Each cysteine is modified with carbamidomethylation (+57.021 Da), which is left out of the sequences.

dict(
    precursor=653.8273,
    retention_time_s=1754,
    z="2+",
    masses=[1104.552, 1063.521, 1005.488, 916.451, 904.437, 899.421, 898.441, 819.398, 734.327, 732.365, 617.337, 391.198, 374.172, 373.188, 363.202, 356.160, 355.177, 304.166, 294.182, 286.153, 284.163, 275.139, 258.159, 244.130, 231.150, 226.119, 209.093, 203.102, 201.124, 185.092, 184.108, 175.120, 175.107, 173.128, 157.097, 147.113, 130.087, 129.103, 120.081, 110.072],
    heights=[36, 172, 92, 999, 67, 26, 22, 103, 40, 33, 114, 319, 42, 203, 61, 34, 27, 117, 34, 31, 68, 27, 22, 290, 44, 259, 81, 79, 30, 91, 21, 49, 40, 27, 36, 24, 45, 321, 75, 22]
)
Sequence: DKFPSDTNVQR (high)
Mods: none
Monoisotopic mass: 1305.6313 Da
Error: +6.7 ppm
Intensity explained: 69%
Backbone bonds with an ion: 6 of 10
Residues the ladder does not order: D1-K2, T7-Q10
Interpreted peaks: 916.45 -> y8, 391.20 -> b3, 244.13 -> b2, 226.12 -> b2-H2O, 373.19 -> b3-H2O, 1063.52 -> y9, 617.34 -> y5, 819.40 -> y7, 185.09 -> int. PS, 120.08 -> imm. F, 363.20 -> a3, 175.12 -> y1, 374.17 -> b3-NH3, 157.10 -> int. PS-CO, 732.37 -> y6, 286.15 -> y2-NH3, 899.42 -> y8-NH3, 898.44 -> y8-H2O

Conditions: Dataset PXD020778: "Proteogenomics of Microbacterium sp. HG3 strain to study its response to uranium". The sample under study is from Microbacterium sp. Conditions of this sample: strain: HG3. The protein sample was treated with trypsin for digestion. Recorded on Q Exactive HF.